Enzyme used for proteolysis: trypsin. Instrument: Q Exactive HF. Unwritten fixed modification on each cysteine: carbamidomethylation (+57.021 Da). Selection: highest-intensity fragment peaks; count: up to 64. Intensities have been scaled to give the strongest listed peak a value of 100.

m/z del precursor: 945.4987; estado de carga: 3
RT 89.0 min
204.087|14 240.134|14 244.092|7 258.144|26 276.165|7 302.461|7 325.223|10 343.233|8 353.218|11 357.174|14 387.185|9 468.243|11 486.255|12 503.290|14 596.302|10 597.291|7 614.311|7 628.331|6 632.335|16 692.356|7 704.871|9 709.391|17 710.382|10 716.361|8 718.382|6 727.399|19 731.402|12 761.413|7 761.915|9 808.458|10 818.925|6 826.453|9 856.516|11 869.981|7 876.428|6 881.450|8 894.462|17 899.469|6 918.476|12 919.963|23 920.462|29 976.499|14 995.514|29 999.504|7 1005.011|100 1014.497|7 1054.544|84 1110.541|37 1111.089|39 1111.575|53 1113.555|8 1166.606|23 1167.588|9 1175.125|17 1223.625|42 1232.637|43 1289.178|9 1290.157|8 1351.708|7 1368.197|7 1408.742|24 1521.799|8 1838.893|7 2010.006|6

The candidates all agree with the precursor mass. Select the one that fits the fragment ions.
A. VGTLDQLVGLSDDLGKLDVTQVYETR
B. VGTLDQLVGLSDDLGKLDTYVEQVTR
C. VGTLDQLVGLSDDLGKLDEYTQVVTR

Choice B, VGTLDQLVGLSDDLGKLDTYVEQVTR.

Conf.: firm, 99%
Interpreted peaks:
* 1005.011 = y(18)^2+
* 1054.544 = y(19)^2+
* 1232.637 = y(22)^2+
* 1223.625 = y(10)
* 1111.089 = y(20)^2+
* 1110.541 = y(9)
* 995.514 = y(8)
* 920.462 = y(16)^2+ isotope
* 258.144 = b(3)
* 1408.742 = y(12)
* 1166.606 = b(22)^2+
* 919.963 = y(16)^2+
* 727.399 = b(7)
* 709.391 = b(7)-18
* 894.462 = y(7)
* 1175.125 = y(21)^2+
* 632.335 = y(5)
* 357.174 = internal LDQ
* 240.134 = b(3)-18
* 503.290 = y(4)
* 976.499 = y(17)^2+
* 731.402 = y(6)
* 486.255 = b(5)
* 468.243 = b(5)-18
* 353.218 = b(4)-18
* 596.302 = b(6)-18
* 710.382 = b(7)-17
* 808.458 = b(8)-18
* 761.915 = y(13)^2+ isotope
* 826.453 = b(8)
* 1289.178 = y(23)^2+
* 704.871 = y(12)^2+
* 387.185 = internal GTLD
* 1521.799 = y(13)
* 614.311 = b(6)
* 1368.197 = y(25)^2+
* 761.413 = y(13)^2+
* 244.092 = internal DQ
* 597.291 = b(6)-17
* 1351.708 = y(11)
* 1838.893 = y(16)
* 276.165 = y(2)
* 818.925 = y(14)^2+
* 876.428 = y(15)^2+